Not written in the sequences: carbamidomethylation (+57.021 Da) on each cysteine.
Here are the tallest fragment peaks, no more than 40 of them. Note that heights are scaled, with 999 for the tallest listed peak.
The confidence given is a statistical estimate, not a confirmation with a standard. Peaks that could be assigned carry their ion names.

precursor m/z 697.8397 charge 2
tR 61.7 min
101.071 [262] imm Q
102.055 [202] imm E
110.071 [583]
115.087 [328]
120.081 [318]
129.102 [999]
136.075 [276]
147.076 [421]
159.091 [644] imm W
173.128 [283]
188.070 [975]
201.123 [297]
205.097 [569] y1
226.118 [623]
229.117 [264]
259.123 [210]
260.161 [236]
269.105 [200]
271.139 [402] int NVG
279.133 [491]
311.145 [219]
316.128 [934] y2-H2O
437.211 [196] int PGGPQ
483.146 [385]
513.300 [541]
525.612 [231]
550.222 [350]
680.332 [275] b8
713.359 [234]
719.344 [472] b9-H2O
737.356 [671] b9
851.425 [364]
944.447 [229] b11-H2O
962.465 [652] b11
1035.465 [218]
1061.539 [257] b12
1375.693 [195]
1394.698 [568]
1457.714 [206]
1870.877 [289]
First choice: TPNVGGPGGPQVEW (high, 90%)
Precursor error: +1.6 ppm
Intensity explained: 36%
Backbone bonds with an ion: 5 of 13
From protein: Myosin-14 (Myh14, Q6URW6)
Precursor neutral mass: 1393.665 Da
Order taken from the database: T1-G8, P10-Q11

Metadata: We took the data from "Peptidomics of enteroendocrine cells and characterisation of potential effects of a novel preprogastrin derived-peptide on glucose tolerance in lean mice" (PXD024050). Source organism: Mus musculus. Protease: none. Note that the instrument was Q Exactive.